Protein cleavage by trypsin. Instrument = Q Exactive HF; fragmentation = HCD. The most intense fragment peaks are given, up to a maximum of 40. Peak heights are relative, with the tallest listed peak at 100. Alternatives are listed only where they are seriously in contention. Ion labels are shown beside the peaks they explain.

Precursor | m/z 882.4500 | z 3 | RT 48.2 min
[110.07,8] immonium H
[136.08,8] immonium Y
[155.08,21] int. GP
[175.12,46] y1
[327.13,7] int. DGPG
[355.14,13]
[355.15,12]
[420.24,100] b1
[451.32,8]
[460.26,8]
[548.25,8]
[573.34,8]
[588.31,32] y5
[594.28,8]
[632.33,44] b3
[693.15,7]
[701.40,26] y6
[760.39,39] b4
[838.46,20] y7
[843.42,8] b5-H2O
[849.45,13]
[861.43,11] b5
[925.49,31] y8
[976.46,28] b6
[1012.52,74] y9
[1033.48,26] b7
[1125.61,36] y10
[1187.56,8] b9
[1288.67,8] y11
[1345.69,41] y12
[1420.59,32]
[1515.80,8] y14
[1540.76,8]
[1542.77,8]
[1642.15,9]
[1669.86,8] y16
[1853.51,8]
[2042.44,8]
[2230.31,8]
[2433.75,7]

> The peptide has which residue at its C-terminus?
That is arginine (R).

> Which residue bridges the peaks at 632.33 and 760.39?
Delta = 128.06; match: glutamine (Q) (residue mass 128.06).

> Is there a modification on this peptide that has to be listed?
Yes, it is modified: a TMTpro tag on the N-terminus.

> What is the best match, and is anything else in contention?
[+304.2071]-DPDQTDGPGLGYLSSHIANVER [very strong, 99%]